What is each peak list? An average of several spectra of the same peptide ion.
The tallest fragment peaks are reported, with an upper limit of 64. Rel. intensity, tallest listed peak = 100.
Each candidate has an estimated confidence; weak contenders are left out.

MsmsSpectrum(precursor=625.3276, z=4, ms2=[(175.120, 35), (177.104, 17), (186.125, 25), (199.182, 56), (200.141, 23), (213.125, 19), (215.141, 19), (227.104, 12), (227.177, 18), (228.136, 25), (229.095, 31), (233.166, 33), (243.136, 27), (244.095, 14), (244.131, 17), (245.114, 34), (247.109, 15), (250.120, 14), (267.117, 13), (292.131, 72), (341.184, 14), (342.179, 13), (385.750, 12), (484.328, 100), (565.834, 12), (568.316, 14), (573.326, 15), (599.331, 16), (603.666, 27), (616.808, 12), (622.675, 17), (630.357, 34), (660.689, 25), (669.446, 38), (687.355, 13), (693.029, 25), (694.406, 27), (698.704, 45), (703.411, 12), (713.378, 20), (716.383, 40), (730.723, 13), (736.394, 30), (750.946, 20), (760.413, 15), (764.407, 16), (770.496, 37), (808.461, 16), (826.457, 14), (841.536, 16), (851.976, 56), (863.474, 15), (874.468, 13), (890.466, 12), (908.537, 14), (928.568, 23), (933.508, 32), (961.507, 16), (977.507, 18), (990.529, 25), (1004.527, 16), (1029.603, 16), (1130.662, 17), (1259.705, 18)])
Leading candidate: SGFLNNYSDLKETTSATGKPVLR - 0.99
Elemental formula: C109H176N30O37 | Monoisotopic mass: 2497.2813 Da | From protein: Uncharacterized lipoprotein YdcL (ydcL, P64451) | Position in protein: 32-54 | Organism: Escherichia coli | Residues the ladder does not order: S1-F3, G18-K19, P20-L22
Fragment assignments:
y1	175.120
y4	484.328
y6	669.446
y7	770.496
y7^2+	385.750
y8	841.536
y9	928.568
y11	1130.662
y11^2+	565.834
y12	1259.705
y12^2+	630.357
y13^2+	694.406
y14^2+	750.946
y15^2+	808.461
y16^2+	851.976
y16^3+	568.316
y17^2+	933.508
y17^3+	622.675
y18^2+	990.529
y18^3+	660.689
y19^3+	698.704
y20^3+	736.394
b3	292.131
int GK	186.125
int LN-CO	200.141
int LN	228.136
int NN	229.095
int LNN	342.179

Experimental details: The sample originates from Escherichia coli. Fragmentation method: HCD.